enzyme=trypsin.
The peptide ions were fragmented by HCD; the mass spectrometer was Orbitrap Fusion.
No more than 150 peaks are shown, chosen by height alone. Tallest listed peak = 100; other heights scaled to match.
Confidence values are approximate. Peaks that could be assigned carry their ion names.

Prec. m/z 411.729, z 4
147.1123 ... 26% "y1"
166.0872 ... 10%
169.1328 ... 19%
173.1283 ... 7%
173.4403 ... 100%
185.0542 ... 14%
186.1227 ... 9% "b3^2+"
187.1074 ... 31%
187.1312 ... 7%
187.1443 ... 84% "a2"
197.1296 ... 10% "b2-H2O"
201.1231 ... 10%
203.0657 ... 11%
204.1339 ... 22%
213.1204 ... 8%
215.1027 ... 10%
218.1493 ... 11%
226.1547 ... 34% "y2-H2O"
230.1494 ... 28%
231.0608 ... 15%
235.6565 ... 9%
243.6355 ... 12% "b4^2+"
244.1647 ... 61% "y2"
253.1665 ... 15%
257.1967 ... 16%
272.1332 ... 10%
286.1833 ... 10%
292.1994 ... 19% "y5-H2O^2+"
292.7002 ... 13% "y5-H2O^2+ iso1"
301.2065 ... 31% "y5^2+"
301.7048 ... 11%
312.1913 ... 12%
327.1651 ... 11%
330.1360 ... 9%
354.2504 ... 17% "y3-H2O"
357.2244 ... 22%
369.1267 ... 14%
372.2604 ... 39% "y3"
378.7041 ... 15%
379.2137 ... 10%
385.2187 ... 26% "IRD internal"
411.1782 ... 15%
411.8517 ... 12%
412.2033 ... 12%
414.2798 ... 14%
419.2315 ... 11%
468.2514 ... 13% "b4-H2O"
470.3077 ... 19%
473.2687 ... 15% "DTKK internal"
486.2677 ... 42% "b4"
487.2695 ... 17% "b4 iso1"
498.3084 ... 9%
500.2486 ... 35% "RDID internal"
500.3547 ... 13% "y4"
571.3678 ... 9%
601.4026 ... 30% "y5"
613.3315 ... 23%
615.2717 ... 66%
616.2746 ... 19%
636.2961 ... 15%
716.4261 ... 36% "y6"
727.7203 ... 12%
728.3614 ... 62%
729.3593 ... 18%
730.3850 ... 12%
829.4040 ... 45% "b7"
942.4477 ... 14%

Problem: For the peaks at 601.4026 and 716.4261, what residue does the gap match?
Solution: Peak-to-peak difference 115.0235; matches aspartate (D), residue mass 115.0269.

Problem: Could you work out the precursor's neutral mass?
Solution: Result 1642.887 Da; calc: (m/z − 1.00728) × 4.

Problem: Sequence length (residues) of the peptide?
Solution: Length: 14 residues.

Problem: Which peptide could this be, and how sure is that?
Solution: TIRDIDDVDTKKPK
Estimated probability: 99%

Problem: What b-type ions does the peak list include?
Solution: b3, b4 and b7.

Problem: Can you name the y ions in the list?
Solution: y1, y2, y3, y4, y5 and y6.